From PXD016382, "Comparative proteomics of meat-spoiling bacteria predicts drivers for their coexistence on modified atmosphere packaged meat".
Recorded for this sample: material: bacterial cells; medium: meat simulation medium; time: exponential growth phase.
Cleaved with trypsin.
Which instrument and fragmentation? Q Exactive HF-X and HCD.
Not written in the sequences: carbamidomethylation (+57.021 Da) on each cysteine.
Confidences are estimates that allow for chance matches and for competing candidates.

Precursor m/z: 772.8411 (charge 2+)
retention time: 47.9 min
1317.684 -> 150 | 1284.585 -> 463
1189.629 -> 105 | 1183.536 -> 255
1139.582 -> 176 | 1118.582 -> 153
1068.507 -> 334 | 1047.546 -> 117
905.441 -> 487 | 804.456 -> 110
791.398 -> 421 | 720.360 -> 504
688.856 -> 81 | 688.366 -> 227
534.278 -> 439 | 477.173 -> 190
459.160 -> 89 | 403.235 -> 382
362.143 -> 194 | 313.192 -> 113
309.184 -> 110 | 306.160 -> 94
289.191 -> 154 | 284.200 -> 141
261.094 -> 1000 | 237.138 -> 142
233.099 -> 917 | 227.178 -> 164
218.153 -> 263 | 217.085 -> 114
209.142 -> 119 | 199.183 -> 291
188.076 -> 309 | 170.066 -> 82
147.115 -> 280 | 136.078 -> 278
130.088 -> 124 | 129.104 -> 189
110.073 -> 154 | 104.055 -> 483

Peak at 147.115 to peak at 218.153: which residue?
The spacing of 71.038 matches alanine (A), whose residue mass is 71.037.

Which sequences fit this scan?
METDYNAWMNAAK
Chance of being right: 0.99

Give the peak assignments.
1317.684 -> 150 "n/a" | 1284.585 -> 463 "y11"
1189.629 -> 105 "n/a" | 1183.536 -> 255 "y10"
1139.582 -> 176 "n/a" | 1118.582 -> 153 "n/a"
1068.507 -> 334 "y9" | 1047.546 -> 117 "n/a"
905.441 -> 487 "y8" | 804.456 -> 110 "n/a"
791.398 -> 421 "y7" | 720.360 -> 504 "y6"
688.856 -> 81 "n/a" | 688.366 -> 227 "n/a"
534.278 -> 439 "y5" | 477.173 -> 190 "b4"
459.160 -> 89 "b4-H2O" | 403.235 -> 382 "y4"
362.143 -> 194 "b3" | 313.192 -> 113 "n/a"
309.184 -> 110 "n/a" | 306.160 -> 94 "n/a"
289.191 -> 154 "y3" | 284.200 -> 141 "n/a"
261.094 -> 1000 "b2" | 237.138 -> 142 "n/a"
233.099 -> 917 "a2" | 227.178 -> 164 "n/a"
218.153 -> 263 "y2" | 217.085 -> 114 "internal-TD"
209.142 -> 119 "n/a" | 199.183 -> 291 "n/a"
188.076 -> 309 "n/a" | 170.066 -> 82 "n/a"
147.115 -> 280 "y1" | 136.078 -> 278 "imm(Y)"
130.088 -> 124 "y1-NH3" | 129.104 -> 189 "y1-H2O"
110.073 -> 154 "n/a" | 104.055 -> 483 "imm(M)"
Likely interfering peptide: ILGAAADQGASLSEIK [z=2] - 227.178 b2, 284.200 b3, 804.456 y8, 1047.546 y10, 1118.582 y11, 1189.629 y12, 1317.684 y14